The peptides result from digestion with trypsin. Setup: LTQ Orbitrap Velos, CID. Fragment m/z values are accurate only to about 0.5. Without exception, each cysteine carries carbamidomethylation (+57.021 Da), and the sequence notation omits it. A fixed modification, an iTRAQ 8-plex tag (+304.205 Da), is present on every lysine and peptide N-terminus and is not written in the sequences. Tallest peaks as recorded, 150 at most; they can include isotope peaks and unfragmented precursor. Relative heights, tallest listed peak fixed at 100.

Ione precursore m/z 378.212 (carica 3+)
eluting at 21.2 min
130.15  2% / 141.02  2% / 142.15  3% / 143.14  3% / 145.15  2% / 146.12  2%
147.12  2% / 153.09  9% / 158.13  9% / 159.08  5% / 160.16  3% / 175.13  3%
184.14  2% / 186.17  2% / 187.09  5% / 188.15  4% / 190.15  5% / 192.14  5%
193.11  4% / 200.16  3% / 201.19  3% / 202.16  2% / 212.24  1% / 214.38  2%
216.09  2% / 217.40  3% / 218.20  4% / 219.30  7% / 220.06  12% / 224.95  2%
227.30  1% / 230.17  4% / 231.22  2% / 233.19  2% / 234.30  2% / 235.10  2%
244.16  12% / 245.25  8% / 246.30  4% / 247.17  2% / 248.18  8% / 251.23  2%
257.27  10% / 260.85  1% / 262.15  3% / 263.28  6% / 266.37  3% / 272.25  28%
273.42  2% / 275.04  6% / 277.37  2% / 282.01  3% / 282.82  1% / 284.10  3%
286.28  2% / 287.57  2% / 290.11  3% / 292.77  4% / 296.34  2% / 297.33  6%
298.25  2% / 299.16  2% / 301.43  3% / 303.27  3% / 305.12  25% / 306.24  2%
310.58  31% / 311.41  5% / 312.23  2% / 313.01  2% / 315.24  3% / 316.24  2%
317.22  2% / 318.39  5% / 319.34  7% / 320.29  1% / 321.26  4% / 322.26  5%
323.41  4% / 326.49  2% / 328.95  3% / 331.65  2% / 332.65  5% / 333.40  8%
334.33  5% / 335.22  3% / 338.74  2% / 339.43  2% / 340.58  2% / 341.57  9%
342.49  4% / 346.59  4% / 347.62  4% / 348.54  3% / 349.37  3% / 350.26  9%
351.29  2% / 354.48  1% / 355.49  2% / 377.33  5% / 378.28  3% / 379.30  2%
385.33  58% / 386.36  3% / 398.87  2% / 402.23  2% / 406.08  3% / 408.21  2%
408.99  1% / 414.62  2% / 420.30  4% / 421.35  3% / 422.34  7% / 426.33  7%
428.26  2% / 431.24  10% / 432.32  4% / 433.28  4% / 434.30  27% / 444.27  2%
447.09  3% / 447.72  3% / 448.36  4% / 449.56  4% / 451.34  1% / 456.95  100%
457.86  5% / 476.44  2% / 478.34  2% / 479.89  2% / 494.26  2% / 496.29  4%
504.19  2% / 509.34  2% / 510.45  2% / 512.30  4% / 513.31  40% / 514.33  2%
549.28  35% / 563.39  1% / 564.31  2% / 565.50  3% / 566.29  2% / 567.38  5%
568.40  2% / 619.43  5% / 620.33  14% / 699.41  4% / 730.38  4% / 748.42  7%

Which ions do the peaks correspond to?
175.13 y1 | 272.25 y2 | 385.33 y3 | 513.31 y4 | 257.27 y4²⁺ | 699.41 y6 | 350.26 y6²⁺ | 434.30 b1 | 549.28 b2 | 620.33 b3 | 748.42 b4 | 431.24 b5²⁺ | 158.13 y1-NH3 | 386.36 y3 M+1 | 514.33 y4 M+1

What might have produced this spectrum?
EDAQLPR (near certain, 99%)